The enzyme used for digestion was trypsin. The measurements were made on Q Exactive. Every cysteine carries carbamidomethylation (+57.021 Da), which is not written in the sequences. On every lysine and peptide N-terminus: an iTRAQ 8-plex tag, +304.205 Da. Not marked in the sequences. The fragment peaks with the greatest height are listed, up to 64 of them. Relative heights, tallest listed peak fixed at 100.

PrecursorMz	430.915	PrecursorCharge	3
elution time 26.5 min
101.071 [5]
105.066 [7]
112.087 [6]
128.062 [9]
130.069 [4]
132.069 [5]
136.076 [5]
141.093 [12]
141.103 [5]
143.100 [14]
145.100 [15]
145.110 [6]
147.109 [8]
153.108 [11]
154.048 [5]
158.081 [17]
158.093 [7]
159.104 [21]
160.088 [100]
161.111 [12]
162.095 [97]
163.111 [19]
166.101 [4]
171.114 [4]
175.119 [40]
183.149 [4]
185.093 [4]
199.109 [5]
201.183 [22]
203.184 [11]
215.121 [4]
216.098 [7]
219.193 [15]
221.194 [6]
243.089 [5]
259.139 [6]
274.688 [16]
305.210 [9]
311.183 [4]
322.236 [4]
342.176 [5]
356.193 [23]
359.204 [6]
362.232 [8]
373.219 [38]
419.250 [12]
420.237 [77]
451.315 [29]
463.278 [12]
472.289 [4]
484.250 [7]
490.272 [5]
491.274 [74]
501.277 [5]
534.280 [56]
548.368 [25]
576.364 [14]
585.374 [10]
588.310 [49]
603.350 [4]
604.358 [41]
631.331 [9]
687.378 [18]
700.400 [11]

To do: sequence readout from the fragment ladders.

The precursor is at m/z 430.915, its charge is 3+, and its neutral mass is 1289.723 Da.

y fragments, read from the C-terminus, starting with one water and one proton (19.018):
y1 175.119: +156.101 = R
y3 373.219: +198.100 = a mass that would fit P + T
y4 501.277: +128.058 = Q
y5 588.310: +87.033 = S
y6 687.378: +99.068 = V
Whole peptide (MH+) minus the last y ion: 603.35 = a mass that would fit L/I + W, after taking off the terminal +304.21

b ladder, starting at 1.007 for a proton, read from the N-terminus:
b1 420.237: +419.230 = D with the terminal +304.21
b2 491.274: +71.037 = A
b3 604.358: +113.084 = L/I

These steps get as far as DALVSQ<gap 198.100>R, leaving the gaps open. Mass does not tell L from I, so L stands for either.

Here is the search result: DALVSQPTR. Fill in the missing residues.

- PT: calculated 198.100, observed 198.100
The whole peptide comes to 1289.725 Da, against 1289.723 measured.

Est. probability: 99%
Peak annotations: 420.237 (b_1) | 491.274 (b_2) | 588.310 (y_5) | 604.358 (b_3) | 175.119 (y_1) | 373.219 (y_3) | 356.193 (y_3-17) | 687.378 (y_6) | 576.364 (a_3) | 463.278 (a_2) | 305.210 (whole tag) | 158.093 (y_1-17) | 484.250 (y_4-17) | 259.139 (y_2-17) | 112.087 (imm(R-17)) | 101.071 (imm(Q)) | 501.277 (y_4)